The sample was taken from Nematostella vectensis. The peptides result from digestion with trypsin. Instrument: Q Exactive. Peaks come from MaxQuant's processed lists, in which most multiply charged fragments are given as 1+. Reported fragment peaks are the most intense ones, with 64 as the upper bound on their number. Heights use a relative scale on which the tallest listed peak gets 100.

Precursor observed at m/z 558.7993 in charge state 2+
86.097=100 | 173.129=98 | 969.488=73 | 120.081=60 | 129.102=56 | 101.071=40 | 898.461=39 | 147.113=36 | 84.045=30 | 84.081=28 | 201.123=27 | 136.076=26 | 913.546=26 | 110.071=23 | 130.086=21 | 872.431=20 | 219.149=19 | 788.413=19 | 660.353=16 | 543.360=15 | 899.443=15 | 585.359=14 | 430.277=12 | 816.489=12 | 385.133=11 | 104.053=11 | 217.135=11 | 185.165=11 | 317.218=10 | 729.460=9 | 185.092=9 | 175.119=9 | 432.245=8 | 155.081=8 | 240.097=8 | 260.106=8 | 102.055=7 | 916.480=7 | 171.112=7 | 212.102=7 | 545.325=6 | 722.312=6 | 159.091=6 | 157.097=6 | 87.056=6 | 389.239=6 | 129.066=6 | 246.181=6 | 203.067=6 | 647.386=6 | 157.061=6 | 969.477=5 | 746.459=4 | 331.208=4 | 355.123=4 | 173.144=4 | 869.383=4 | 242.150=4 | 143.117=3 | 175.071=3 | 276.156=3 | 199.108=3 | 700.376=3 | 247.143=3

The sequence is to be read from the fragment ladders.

The precursor has m/z 558.7993 and charge 2+, which gives a neutral mass of 1115.584 Da.

Take water plus a proton (19.018) as the start and read the y series from the C-terminus:
y1 147.113: +128.095 = K
y2 246.181: +99.068 = V
y3 317.218: +71.037 = A
y4 432.245: +115.027 = D
y5 545.325: +113.080 = L/I
y6 660.353: +115.028 = D
y7 788.413: +128.060 = Q
y8 916.480: +128.067 = Q
Step from the final y ion to the whole peptide (MH+): 200.11 = a gap that could be L/I + S, or T + V

Partial sequence: {200.11}QQDLDAVK. Leu and Ile weigh the same, so both are written L.

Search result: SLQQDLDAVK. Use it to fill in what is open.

SL weighs 200.116, for the gap of 200.11.
Calculated mass 1115.582 Da; observed 1115.584 Da.

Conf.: 0.99
Fragment assignments: 147.113 = y1, 246.181 = y2, 317.218 = y3, 432.245 = y4, 545.325 = y5, 660.353 = y6, 788.413 = y7, 916.480 = y8, 201.123 = b2, 129.102 = y1-18, 130.086 = y1-17, 898.461 = y8-18, 899.443 = y8-17, 173.129 = a2, 84.045 = Imm-Q-17, 84.081 = Imm-K-17, 86.097 = Imm-L/I, 101.071 = Imm-Q